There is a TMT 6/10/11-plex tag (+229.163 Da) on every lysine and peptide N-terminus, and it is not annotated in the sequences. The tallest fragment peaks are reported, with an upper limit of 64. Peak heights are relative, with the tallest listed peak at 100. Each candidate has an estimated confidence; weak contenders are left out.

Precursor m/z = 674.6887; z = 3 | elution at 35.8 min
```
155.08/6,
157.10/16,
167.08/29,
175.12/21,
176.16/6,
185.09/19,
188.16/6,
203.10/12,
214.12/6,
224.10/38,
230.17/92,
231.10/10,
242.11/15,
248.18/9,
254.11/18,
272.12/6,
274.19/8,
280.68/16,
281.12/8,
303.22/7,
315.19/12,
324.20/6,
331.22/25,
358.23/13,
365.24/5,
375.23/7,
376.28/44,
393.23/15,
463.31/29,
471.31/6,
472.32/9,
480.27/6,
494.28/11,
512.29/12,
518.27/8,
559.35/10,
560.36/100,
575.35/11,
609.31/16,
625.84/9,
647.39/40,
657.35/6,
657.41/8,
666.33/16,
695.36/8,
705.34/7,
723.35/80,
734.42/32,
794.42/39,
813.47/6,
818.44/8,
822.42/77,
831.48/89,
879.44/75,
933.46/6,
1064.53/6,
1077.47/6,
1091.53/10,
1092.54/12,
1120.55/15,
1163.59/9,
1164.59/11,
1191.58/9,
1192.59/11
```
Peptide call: YSEGGVGPSGAPSSPSK, probability 0.99
Modified residues: only the fixed ones
Formula: C82[13C]8H142N20[15N]2O30
Monoisotopic mass: 2021.0471 Da
Bonds covered: 14 of 16
Protein: LD24616p (cno, Q95TT5)
Residues: 1727-1743
Protein's organism: Drosophila melanogaster
Identified fragments: 560.36 -> y3; 230.17 -> whole tag; 831.48 -> y6; 723.35 -> b5; 822.42 -> b6; 879.44 -> b7; 376.28 -> y1; 647.39 -> y4; 794.42 -> a6; 224.10 -> internal-GPS-H2O; 734.42 -> y5; 463.31 -> y2; 167.08 -> internal-PS-H2O; 185.09 -> internal-PS; 254.11 -> internal-PSS-H2O; 609.31 -> b3; 280.68 -> y3(2+); 666.33 -> b4; 157.10 -> internal-GV; 1120.55 -> b10; 393.23 -> b1; 242.11 -> internal-GPS; 315.19 -> y4-H2O(2+); 1164.59 -> a11 isotope; 1192.59 -> b11 isotope; 1163.59 -> a11; 1191.58 -> b11; 695.36 -> a5; 705.34 -> b5-H2O; 480.27 -> b2; 155.08 -> internal-GP; 272.12 -> internal-PSS; 214.12 -> internal-GGV; 324.20 -> y4(2+); 813.47 -> y6-H2O; 365.24 -> a1

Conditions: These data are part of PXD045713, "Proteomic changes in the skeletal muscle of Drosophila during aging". Species sampled: Drosophila melanogaster. The study asks how the skeletal muscle proteome of Drosophila changes with age, as part of work on the ubiquitin-conjugating enzyme UBE2D/eff in proteostasis. Thoraces from young (1-week) and old (8-week) male w1118 flies (5 biological replicates each) were TMT-labelled, pooled and fractionated, so every run holds all samples. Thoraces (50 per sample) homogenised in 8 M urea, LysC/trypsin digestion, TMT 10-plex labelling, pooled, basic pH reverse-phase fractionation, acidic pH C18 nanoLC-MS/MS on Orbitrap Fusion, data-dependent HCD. The protein sample was treated with trypsin for digestion. Acquisition: HCD on Orbitrap Fusion.